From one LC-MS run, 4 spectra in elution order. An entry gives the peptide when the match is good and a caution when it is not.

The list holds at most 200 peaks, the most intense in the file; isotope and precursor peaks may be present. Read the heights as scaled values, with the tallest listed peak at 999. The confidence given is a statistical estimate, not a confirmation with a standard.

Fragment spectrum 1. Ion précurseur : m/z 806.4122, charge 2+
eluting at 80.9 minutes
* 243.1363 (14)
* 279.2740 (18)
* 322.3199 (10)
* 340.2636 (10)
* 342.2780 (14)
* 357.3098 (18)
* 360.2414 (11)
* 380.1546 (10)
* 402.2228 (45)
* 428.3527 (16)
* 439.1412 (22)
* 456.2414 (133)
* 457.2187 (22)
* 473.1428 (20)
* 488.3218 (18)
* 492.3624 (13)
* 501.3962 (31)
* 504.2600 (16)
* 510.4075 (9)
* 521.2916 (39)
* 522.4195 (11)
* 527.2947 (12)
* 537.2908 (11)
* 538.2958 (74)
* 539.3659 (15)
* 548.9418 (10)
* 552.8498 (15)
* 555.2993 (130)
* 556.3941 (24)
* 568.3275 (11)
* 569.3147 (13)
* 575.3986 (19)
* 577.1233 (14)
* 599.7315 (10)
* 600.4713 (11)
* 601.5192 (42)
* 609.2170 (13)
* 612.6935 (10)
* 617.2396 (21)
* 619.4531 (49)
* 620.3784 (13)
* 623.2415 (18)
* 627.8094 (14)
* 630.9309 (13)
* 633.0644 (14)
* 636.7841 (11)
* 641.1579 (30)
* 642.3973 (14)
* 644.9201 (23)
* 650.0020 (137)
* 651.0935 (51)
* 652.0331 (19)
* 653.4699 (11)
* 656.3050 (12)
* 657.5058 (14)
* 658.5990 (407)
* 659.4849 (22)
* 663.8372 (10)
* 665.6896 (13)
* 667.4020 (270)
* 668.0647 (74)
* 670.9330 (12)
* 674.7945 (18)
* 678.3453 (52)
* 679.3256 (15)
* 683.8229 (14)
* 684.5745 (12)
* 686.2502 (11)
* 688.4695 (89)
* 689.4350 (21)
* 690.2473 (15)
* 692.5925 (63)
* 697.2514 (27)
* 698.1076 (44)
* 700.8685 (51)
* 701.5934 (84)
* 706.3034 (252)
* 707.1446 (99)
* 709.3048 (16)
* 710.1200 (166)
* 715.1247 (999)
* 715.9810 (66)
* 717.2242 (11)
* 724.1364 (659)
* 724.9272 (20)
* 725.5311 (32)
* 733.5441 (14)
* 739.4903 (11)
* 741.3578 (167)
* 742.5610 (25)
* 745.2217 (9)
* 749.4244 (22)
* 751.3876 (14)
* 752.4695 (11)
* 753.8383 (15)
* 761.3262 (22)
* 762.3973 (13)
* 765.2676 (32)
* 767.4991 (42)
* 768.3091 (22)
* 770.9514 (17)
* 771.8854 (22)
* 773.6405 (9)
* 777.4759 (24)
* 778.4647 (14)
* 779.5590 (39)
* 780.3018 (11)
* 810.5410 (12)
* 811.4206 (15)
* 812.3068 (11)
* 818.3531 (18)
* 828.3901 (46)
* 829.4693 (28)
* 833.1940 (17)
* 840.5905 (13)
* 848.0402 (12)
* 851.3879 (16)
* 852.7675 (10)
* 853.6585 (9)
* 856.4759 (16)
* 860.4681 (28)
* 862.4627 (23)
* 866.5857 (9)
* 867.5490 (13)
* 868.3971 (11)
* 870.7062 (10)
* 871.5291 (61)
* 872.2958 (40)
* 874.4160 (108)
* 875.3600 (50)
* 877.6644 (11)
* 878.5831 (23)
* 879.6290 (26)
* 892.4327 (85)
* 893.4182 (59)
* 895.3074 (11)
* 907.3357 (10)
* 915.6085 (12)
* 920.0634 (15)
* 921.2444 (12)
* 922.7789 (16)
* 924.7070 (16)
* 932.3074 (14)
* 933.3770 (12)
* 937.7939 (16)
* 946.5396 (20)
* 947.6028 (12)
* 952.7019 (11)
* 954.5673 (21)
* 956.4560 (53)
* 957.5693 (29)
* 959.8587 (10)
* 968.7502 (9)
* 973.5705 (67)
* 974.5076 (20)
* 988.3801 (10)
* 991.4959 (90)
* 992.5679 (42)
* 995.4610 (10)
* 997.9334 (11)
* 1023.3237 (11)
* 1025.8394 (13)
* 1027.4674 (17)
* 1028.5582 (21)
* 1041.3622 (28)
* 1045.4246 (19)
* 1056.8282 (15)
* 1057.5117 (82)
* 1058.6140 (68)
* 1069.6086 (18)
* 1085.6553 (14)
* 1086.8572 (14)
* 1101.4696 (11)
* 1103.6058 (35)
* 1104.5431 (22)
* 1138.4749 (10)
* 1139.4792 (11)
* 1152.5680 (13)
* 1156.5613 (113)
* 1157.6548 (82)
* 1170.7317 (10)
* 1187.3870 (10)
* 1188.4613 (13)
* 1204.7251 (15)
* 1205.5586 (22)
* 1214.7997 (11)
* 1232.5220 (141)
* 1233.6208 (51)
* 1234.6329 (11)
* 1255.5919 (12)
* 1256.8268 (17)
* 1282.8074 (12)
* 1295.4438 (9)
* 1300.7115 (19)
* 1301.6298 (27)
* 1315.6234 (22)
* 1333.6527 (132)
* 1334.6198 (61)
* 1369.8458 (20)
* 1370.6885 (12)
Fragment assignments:
y5: 656.3050
y8 +WSK: 1057.5117
y9 +V: 1156.5613
b5: 555.2993
b6 +W: 741.3578
b7 +S: 828.3901
b8 +K: 956.4560
b9 +F: 1103.6058
b11 +ET: 1333.6527
b5-H2O: 537.2908
b11-H2O: 1315.6234
a5: 527.2947
Rank 1: NQNVVWSKFETIF, fairly high
Chemical formula: C76H110N18O21 | Monoisotopic mass: 1610.8093 Da | Organism: Homo sapiens | Order not fixed by the main ion series: N1-V4, E10-T11, I12-F13

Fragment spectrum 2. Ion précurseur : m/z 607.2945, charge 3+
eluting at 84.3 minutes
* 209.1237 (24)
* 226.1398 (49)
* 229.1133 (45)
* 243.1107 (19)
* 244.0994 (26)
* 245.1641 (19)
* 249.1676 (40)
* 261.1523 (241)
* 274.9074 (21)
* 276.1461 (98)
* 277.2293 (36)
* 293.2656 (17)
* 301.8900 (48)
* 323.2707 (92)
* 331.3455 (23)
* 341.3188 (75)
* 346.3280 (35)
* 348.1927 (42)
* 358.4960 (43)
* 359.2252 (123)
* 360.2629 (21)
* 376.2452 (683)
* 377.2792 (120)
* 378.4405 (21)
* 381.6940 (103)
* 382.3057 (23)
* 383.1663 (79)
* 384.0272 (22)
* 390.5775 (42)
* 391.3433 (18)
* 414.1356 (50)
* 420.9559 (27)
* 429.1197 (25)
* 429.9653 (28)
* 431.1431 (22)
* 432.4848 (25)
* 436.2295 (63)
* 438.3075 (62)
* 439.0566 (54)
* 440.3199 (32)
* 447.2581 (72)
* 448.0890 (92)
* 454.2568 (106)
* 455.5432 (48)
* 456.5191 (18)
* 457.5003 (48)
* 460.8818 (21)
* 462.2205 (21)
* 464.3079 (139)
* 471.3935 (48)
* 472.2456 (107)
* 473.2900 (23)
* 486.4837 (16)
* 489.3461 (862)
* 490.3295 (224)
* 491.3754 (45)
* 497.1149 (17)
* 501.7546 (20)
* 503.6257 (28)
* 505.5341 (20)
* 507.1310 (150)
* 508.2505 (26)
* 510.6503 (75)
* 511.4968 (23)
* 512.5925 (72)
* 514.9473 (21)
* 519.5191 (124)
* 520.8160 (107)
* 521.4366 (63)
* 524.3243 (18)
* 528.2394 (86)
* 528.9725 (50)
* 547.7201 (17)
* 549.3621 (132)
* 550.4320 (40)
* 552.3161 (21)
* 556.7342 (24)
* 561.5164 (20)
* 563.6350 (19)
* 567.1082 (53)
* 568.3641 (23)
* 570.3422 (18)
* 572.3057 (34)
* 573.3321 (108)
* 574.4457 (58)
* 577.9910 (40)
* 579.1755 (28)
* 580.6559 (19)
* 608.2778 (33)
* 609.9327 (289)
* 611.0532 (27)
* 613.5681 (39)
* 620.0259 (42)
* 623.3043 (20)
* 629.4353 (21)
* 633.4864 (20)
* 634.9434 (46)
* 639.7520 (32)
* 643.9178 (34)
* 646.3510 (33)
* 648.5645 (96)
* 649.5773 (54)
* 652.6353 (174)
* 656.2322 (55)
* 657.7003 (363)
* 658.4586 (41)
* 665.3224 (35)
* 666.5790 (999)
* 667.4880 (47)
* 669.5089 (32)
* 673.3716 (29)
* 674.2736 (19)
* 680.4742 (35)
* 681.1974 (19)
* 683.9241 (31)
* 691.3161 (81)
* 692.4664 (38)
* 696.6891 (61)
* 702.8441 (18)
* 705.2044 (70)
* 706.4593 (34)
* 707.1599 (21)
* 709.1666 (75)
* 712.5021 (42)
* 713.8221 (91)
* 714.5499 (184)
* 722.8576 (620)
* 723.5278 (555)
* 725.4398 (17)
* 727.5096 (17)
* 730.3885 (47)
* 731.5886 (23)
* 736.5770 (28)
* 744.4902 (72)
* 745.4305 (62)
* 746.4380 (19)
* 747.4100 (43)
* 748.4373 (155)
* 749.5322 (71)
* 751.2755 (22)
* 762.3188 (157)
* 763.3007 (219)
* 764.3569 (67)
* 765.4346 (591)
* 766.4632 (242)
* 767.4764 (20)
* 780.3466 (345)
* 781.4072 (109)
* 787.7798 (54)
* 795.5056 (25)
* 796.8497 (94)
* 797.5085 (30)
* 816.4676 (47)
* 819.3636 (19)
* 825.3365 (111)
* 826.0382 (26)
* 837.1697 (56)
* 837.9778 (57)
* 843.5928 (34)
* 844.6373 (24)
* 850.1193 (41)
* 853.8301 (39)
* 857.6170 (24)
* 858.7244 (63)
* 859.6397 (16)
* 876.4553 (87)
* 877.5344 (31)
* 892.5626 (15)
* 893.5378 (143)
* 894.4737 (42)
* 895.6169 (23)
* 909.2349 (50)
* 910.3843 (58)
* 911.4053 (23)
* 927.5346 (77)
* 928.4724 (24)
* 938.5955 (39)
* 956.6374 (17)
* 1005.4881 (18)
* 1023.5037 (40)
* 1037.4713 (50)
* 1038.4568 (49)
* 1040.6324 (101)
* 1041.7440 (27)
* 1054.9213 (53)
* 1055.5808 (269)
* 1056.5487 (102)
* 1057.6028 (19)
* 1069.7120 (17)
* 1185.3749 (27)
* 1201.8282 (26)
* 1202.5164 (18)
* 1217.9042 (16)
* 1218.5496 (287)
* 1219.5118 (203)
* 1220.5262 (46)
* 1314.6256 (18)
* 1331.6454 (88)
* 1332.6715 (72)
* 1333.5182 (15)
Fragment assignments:
y2 +NK: 261.1523
y6: 765.4346
y7²⁺ +Q: 447.2581
y12²⁺: 722.8576
b8: 780.3466
b11 +FQY: 1218.5496
b12 +I: 1331.6454
y4-NH3: 472.2456
y6-H2O: 747.4100
y7-NH3: 876.4553
y8-NH3: 1023.5037
b7-H2O: 691.3161
b8-H2O: 762.3188
b8-NH3: 763.3007
b9-NH3: 910.3843
b10-H2O: 1037.4713
b10-NH3: 1038.4568
b12-NH3: 1314.6256
Rank 1: NGGFMTTAFQYIIDNK, fairly high
Chemical formula: C82H122N20O25S | Monoisotopic mass: 1818.8611 Da | Organism: Homo sapiens | Order not fixed by the main ion series: N1-F4, M5-A8, I13-D14, N15-K16

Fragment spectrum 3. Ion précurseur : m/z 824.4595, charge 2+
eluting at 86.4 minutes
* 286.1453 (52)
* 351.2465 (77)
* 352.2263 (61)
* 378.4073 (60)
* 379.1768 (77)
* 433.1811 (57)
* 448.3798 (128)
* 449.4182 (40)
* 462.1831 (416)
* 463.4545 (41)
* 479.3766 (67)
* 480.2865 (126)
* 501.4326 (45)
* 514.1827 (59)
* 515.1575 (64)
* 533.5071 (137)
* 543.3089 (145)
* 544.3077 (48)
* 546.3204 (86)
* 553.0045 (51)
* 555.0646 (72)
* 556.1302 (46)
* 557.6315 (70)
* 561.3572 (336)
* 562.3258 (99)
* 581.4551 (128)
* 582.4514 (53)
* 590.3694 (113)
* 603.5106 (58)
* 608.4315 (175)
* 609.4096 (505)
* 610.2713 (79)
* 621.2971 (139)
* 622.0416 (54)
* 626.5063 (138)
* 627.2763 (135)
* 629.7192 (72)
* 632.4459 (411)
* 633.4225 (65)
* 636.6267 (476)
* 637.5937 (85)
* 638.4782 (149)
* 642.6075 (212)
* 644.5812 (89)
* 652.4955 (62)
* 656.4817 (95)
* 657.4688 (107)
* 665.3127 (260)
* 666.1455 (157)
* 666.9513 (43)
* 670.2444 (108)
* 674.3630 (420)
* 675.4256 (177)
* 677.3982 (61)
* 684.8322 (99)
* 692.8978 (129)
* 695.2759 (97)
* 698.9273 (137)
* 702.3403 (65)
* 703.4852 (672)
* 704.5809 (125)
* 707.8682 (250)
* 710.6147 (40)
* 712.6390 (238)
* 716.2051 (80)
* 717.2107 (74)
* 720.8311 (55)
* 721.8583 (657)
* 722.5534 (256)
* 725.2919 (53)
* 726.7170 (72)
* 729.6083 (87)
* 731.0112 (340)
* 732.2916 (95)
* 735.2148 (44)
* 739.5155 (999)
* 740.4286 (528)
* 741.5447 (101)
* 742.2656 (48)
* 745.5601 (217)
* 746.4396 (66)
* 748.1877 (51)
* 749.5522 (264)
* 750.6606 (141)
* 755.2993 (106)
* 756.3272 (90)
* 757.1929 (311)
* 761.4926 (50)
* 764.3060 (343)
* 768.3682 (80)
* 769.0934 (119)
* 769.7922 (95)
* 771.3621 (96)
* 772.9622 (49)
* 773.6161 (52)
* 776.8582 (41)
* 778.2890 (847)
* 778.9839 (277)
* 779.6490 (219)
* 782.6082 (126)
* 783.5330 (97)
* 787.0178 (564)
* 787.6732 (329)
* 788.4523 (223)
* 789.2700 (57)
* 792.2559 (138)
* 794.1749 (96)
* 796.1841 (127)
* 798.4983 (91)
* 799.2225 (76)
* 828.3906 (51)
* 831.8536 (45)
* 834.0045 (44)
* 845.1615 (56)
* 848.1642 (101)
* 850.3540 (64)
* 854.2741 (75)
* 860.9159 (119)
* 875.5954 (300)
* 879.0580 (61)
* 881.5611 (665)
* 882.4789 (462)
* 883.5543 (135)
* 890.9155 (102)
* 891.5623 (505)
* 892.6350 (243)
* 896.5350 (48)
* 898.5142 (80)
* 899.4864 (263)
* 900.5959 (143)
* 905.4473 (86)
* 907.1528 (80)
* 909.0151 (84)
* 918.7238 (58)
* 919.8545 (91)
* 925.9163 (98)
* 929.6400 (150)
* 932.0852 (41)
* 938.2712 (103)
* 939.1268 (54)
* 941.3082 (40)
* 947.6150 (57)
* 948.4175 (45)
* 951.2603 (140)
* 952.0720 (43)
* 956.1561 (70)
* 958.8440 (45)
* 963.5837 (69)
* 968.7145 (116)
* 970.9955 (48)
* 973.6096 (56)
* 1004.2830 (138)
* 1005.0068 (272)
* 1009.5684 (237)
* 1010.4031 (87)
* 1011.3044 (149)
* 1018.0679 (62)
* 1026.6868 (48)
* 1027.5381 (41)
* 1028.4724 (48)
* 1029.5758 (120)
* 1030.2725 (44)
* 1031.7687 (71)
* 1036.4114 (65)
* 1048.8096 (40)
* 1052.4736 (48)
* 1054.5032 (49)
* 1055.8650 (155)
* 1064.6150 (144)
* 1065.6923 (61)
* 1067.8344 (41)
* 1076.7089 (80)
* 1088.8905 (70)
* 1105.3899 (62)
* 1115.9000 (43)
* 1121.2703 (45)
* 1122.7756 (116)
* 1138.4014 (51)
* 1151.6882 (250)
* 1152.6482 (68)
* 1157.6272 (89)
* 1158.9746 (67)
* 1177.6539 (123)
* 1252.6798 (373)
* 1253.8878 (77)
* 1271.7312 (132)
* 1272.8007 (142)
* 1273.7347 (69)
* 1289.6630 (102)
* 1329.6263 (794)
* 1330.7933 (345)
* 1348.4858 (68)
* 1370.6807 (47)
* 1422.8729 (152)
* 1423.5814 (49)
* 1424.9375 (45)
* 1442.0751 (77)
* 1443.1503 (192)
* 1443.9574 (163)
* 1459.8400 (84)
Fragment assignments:
y11: 1151.6882
y12 +T: 1252.6798
b9: 899.4864
b12 +KFD: 1289.6630
b14 +GI: 1459.8400
y13-H2O²⁺: 674.3630
b9-NH3: 882.4789
b10-H2O: 1009.5684
b11-NH3: 1157.6272
Rank 1: QPGITFIAAKFDGILG, fairly high
Chemical formula: C78H122N18O21 | Monoisotopic mass: 1646.9032 Da | Organism: Homo sapiens | Order not fixed by the main ion series: Q1-I4, F6-A9, K10-D12, G13-I14, L15-G16

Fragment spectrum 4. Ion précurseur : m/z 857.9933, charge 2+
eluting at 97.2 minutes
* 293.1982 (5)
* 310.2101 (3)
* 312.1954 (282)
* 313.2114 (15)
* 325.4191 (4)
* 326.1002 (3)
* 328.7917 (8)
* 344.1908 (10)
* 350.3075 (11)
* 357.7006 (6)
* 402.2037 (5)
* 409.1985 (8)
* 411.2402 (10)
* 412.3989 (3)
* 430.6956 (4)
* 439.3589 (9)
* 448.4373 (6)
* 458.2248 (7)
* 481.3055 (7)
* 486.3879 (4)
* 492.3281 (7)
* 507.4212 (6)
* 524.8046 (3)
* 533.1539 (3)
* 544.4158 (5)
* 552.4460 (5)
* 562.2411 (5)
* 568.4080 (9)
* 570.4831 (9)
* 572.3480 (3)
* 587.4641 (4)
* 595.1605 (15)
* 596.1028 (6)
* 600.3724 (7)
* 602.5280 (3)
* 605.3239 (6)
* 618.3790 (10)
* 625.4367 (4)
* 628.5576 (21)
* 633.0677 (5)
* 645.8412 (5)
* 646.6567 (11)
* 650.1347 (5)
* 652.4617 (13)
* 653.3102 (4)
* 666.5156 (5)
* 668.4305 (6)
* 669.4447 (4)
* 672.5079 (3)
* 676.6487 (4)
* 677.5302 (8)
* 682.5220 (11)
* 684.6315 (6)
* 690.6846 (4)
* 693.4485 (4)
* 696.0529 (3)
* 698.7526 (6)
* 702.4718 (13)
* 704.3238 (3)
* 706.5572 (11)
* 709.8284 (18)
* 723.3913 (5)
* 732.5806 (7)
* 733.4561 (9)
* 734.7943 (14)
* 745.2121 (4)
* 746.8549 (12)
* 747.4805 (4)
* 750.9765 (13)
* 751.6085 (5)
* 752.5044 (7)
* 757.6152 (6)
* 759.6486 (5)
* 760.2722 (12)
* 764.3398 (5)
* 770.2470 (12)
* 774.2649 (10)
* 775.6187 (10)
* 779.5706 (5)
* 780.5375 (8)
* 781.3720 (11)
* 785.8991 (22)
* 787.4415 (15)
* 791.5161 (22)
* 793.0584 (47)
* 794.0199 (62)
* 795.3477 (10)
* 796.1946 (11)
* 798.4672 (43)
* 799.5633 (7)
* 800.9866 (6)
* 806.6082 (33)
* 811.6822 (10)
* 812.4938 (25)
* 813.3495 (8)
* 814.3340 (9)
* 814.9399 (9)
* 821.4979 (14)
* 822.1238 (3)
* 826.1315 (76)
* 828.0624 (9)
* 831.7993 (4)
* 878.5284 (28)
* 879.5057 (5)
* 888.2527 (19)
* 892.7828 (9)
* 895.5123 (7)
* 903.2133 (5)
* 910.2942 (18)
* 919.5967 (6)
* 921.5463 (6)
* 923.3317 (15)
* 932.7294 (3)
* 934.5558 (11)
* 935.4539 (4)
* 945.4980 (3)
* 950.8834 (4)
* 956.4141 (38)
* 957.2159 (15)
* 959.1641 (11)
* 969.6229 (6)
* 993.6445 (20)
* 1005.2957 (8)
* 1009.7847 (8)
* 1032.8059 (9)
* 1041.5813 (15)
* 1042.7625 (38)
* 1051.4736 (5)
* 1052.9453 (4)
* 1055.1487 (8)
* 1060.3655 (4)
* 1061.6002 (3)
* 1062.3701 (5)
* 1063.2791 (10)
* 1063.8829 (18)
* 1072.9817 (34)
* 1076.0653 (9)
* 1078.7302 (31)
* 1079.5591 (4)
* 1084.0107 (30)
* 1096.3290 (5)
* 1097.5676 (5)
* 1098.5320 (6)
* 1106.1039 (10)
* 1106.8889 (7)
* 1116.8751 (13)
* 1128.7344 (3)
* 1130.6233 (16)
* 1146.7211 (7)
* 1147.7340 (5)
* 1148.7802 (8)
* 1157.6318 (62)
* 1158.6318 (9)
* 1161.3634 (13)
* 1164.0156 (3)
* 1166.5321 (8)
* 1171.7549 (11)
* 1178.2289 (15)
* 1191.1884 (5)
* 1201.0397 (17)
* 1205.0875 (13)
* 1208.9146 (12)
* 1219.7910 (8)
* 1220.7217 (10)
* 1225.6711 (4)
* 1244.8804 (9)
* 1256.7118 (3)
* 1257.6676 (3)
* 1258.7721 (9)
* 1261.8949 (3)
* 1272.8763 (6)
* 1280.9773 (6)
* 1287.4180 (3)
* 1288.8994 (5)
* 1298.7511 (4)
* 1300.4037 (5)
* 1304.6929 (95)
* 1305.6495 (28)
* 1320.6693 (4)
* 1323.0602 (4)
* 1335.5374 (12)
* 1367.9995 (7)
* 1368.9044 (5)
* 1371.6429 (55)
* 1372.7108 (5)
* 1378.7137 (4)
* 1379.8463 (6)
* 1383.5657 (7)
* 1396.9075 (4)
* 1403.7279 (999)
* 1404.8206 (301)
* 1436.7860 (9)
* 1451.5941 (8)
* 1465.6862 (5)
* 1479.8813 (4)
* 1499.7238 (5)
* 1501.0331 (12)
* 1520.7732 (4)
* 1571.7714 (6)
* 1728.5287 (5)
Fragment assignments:
y3 +PPV: 312.1954
y8: 935.4539
b6: 652.4617
b7 +K: 780.5375
b10 +DFD: 1157.6318
b11 +F: 1304.6929
b8-NH3: 878.5284
b10+i: 1158.6318
Rank 1: LALLQLKDFDFVPPV, low

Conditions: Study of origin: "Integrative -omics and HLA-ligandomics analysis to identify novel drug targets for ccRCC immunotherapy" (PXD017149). Organism of origin: Homo sapiens. Experimental condition: material: tumor tissue; clinical group: clear cell renal cell carcinoma; extract: HLA class II peptides (Tü39 and L243 immunoprecipitation). No protease was used to prepare these peptides. These are CID spectra acquired on LTQ Orbitrap.